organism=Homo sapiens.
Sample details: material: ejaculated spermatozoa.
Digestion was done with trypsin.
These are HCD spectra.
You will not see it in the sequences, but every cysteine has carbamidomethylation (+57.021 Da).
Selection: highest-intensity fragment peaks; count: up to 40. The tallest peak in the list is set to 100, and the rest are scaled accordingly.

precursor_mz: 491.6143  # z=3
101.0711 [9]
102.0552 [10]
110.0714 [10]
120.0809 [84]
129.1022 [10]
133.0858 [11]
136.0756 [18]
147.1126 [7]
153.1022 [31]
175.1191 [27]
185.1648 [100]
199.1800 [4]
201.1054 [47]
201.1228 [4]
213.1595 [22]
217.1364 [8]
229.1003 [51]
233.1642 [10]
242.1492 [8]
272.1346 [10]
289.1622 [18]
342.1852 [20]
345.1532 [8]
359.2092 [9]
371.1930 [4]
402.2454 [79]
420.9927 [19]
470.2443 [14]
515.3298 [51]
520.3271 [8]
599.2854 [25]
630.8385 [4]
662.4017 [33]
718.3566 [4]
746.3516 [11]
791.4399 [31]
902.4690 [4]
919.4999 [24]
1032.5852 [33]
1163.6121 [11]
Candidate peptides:
1) VIPMLQEFIINR (0.99)
Mods: none; Molecular formula: C68H113N17O17S; Calculated monoisotopic mass: 1471.8221 Da; Error: -0.7 ppm; Share of listed intensity explained: 81%; Backbone bonds with an ion: 9 of 11; Observed mass: 1471.821 Da
Peaks accounted for:
| m/z | ion |
|---|---|
| 101.07 | imm. Q |
| 102.06 | imm. E |
| 120.08 | imm. F |
| 175.12 | y1+ |
| 185.16 | a2+ |
| 201.11 | int. PM-CO |
| 213.16 | b2+ |
| 229.10 | int. PM |
| 242.15 | int. LQ |
| 272.13 | y2-NH3+ |
| 289.16 | y2+ |
| 342.19 | int. IPM |
| 371.19 | int. LQE |
| 402.25 | y3+ |
| 470.24 | int. PMLQ |
| 515.33 | y4+ |
| 599.29 | int. PMLQE |
| 630.84 | y10++ |
| 662.40 | y5+ |
| 746.35 | int. PMLQEF |
| 791.44 | y6+ |
| 902.47 | y7-NH3+ |
| 919.50 | y7+ |
| 1032.59 | y8+ |